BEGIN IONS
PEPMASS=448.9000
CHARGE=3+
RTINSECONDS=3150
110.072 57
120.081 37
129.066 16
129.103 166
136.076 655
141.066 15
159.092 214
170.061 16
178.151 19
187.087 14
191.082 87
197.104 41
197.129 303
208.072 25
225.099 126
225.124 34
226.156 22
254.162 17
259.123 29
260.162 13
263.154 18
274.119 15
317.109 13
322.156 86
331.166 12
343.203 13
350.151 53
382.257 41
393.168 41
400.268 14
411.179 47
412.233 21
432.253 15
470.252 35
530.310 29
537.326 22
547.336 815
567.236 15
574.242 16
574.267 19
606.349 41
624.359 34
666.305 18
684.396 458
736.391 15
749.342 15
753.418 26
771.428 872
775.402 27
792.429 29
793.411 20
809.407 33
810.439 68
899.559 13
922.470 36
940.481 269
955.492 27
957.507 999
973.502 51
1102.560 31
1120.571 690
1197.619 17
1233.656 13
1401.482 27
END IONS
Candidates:
1. (-17.03)-QLYWSHPRKF - 99%
Calculated mass: 1343.6775 Da
Error: +0.5 ppm
Share of listed intensity explained: 85%
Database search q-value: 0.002
Protein match: Small ribosomal subunit protein uS14 (RPS29, P62273)
Residues: 5-14
Protein's organism: Homo sapiens
Measured neutral mass: 1343.678 Da
Order not fixed by the main ion series: P7-F10
Peak identities: imm H 110.072, imm F 120.081, imm Y 136.076, imm W 159.092, internal SH-CO 197.104, a2 197.129, internal SH 225.099, b2 225.124, internal PR 254.162, internal WS 274.119, internal YW-CO 322.156, internal YW 350.151, internal PRK 382.257, internal WSH-H2O 393.168, internal WSH 411.179, y7-H2O++ 470.252, y4-NH3 530.310, y4 547.336, internal YWSH 574.242, b4 574.267, y5 684.396, y6-H2O 753.418, y6 771.428, y7-NH3 940.481, y7 957.507, y8-H2O 1102.560, y8 1120.571, y9 1233.656

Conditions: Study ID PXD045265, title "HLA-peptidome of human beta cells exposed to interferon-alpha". The sample material stems from Homo sapiens. Which protease was used? None; the peptides were measured undigested. Run on Q Exactive HF.